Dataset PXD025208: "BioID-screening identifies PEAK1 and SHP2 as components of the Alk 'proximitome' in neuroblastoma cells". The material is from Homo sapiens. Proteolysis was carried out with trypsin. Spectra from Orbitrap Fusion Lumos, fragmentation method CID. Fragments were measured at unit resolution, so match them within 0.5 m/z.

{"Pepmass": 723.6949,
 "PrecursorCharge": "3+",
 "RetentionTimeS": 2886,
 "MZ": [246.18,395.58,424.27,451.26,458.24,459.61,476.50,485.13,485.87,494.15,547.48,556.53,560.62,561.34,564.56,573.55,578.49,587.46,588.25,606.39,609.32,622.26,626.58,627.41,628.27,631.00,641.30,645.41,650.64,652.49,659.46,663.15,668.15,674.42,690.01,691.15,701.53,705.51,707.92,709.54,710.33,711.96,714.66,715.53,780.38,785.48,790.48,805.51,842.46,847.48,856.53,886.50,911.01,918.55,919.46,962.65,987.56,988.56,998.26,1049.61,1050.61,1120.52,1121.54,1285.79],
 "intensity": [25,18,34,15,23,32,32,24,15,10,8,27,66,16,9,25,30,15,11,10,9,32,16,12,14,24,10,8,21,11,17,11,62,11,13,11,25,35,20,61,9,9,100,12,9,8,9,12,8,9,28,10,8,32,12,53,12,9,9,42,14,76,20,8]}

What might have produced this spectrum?
[TMTpro]-AETLAGAMPNEAGGHPDAR [0.99]

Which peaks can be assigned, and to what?
246.18 → y2
424.27 → b6++
458.24 → y4
560.62 → y11++
606.39 → b3
626.58 → y12++
631.00 → b10++
652.49 → y6
701.53 → b4-H2O
709.54 → y7
780.38 → y8
790.48 → b5
847.48 → b6
856.53 → b15++
918.55 → b7
919.46 → b7 iso1
962.65 → b17++
998.26 → b18++
1049.61 → b8
1050.61 → b8 iso1
1120.52 → y11
1121.54 → y11 iso1

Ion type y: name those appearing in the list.
y2, y4, y6, y7, y8, y11 and y12.

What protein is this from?
FH1/FH2 domain-containing protein 1 (FHOD1, Q9Y613), residues 463 to 481.